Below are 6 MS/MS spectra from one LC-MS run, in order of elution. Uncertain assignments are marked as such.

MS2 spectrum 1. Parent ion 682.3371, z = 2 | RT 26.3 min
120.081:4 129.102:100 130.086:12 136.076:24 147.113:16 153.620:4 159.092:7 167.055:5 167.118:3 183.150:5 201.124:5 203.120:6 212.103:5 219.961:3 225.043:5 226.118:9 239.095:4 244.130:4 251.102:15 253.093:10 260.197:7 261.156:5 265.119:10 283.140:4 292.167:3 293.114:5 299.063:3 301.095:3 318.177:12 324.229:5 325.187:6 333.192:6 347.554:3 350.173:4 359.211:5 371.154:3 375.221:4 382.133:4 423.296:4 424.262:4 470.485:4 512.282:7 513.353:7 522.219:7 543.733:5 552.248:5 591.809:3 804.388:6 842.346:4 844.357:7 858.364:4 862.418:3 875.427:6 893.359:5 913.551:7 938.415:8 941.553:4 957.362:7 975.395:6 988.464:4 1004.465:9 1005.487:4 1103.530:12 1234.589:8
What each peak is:
ion	m/z
y1 +K	147.113
y2 +L	260.197
y3 +D	375.221
y4 +H	512.282
y6 +YE	804.388
y7 +A	875.427
y8 +E	1004.465
y9 +V	1103.530
y10 +M	1234.589
b3 +KMV	359.211
b8	988.464
b9 2+ +D	552.248
y1-H2O	129.102
y1-NH3	130.086
b9-NH3 2+	543.733
int. EHD	382.133
Imm-Y	136.076
Best candidate: KMVEAYEHDLK via the M+1 peak (0.99)

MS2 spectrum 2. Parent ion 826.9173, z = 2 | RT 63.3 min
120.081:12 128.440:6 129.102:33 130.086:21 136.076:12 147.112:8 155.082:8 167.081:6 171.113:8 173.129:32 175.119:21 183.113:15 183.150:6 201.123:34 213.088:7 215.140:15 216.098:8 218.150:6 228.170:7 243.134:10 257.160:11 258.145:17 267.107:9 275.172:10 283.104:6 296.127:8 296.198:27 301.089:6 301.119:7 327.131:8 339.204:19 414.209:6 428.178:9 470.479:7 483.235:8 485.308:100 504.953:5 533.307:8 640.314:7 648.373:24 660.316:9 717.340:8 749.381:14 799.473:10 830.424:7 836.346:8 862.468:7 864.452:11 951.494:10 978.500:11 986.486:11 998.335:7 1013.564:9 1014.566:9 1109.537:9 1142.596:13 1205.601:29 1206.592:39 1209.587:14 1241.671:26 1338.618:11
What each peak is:
ion	m/z
y1 +K	147.112
y2 +Q	275.172
y4 +PL	485.308
y5 +Y	648.373
y7 +SE	864.452
y8 +S	951.494
y11 +GNS	1209.587
y12 +E	1338.618
b2 +IS	201.123
y1-H2O	129.102
y1-NH3	130.086
y2-H2O	257.160
y2-NH3	258.145
y13-H2O 2+	717.340
b2-H2O	183.113
b3-H2O	296.198
a2	173.129
int. LE-CO	215.140
int. LE	243.134
int. PLQ	339.204
Imm-Y	136.076
Best candidate: ISLEGNSSSEYPLQK via the M+1 peak (0.99)

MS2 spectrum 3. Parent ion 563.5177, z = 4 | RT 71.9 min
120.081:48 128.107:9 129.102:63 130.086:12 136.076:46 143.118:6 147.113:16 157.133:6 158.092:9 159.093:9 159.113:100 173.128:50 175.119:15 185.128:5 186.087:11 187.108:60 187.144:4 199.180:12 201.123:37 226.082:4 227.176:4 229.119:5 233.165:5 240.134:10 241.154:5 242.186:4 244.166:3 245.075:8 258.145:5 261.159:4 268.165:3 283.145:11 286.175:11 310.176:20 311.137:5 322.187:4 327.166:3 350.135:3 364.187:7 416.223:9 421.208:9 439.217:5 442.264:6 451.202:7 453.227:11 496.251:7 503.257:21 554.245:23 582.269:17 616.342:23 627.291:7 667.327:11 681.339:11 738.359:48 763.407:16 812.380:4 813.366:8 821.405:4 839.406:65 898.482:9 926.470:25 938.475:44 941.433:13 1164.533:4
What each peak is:
ion	m/z
y1 +K	147.113
y2 +Y	310.176
y3 +E	439.217
y4 +D	554.245
y5 +L	667.327
y9 2+	582.269
b2 +IK	242.186
y1-H2O	129.102
y1-NH3	130.086
y3-H2O	421.208
b7-H2O	812.380
b7-NH3	813.366
int. YGE	350.135
Imm-F	120.081
Imm-Y	136.076
Best candidate: IKQDTEDEKYGEFLDEYK via the M+1 peak (0.90)

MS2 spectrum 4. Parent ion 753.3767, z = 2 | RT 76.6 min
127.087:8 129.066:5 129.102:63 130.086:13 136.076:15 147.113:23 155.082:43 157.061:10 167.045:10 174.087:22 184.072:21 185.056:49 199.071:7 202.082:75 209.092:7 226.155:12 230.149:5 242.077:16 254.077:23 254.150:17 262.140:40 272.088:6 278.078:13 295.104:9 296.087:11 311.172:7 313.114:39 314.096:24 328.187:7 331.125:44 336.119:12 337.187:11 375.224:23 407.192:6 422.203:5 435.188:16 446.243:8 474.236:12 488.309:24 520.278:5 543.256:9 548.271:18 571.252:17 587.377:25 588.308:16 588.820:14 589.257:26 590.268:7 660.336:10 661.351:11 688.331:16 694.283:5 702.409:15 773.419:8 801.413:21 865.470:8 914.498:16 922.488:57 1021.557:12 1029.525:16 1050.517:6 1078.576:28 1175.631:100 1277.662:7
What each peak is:
ion	m/z
y1 +K	147.113
y2 +D	262.140
y3 +L	375.224
y4 +L	488.309
y5 +V	587.377
y6 +D	702.409
y7 +Y	865.470
y8 +G	922.488
y9 +V	1021.557
y10 +G	1078.576
y11 +P	1175.631
b2 +NS	202.082
b3 +E	331.125
y1-H2O	129.102
y1-NH3	130.086
b2-H2O	184.072
b2-NH3	185.056
b3-H2O	313.114
b3-NH3	314.096
a2	174.087
int. PG-CO	127.087
int. PG	155.082
int. PGV	254.150
int. PGVG	311.172
int. DVL	328.187
int. GYD	336.119
int. VGYD	435.188
int. PGVGY	474.236
Imm-Y	136.076
Best candidate: NSEPGVGYDVLLDK (0.75)

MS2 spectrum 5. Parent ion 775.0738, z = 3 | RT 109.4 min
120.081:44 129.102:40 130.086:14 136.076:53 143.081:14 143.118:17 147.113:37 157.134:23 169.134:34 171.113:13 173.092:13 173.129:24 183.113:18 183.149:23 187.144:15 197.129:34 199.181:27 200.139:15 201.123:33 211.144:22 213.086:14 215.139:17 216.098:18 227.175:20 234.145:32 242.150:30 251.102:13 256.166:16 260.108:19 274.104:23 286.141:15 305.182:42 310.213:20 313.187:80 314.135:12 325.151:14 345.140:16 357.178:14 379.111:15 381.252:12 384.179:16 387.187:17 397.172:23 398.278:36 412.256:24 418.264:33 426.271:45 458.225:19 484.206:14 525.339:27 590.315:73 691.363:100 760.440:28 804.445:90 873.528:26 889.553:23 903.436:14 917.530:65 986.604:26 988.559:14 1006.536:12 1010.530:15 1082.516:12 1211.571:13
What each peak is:
ion	m/z
y1 +K	147.113
y2 +S	234.145
y3 +A	305.182
y4 +I	418.264
y6 +GD	590.315
y7 +T	691.363
y8 +I	804.445
y9 +I	917.530
y10 +A	988.559
b2 +AA	143.081
b3 +I	256.166
b4 +G	313.187
b5 +I	426.271
b6 +V	525.339
y1-H2O	129.102
y1-NH3	130.086
y4-NH3 2+	201.123
a5	398.278
int. IG-CO	143.118
int. IG	171.113
int. TA	173.092
int. IT-CO	187.144
int. IT-H2O	197.129
int. II-CO	199.181
int. IT	215.139
int. II	227.175
int. AIG	242.150
int. VC(cam)	260.108
int. TGD	274.104
int. GDI	286.141
int. PSE	314.135
int. GDIA	357.178
int. ITGD	387.187
Best candidate: AAIGIVC(cam)M(ox)SPSETAIITGDIASK via the M+2 peak (0.90)

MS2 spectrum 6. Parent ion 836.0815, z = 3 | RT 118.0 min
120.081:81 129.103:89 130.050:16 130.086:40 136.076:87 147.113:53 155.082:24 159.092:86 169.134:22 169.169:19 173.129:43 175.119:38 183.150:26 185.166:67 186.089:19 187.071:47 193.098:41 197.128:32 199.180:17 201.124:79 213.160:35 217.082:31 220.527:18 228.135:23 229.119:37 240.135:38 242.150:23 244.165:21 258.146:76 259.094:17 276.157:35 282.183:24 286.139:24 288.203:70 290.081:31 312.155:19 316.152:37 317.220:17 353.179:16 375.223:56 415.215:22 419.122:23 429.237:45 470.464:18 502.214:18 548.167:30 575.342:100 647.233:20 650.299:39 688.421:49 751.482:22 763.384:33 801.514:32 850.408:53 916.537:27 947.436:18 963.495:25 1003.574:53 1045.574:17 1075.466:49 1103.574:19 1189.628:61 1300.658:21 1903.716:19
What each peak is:
ion	m/z
y1 +K	147.113
y2 +E	276.157
y3 +V	375.223
y5 +SI	575.342
y6 +I	688.421
y7 +L	801.514
y8 +D	916.537
y9 +S	1003.574
y11 +GE	1189.628
b2 +VL	213.160
b4 +SE	429.237
b9	1075.466
y1-H2O	129.103
y1-NH3	130.086
y2-H2O	258.146
y12-NH3	1300.658
b3-H2O	282.183
a2	185.166
int. SEV	316.152
int. C(cam)EE	419.122
int. C(cam)EEE	548.167
Best candidate: VLSEVC(cam)EEEIQGESDLISIVEK via the M+1 peak (0.99)

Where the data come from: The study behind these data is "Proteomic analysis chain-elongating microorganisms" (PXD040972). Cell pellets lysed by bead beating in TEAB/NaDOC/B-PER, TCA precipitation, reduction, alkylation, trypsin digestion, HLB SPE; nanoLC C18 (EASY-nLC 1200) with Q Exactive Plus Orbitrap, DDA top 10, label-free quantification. Sample conditions: organism: Clostridium kluyveri-dominated enrichment culture; material: cell pellet; medium: mineral medium. Protease: trypsin. Fragmentation method: HCD.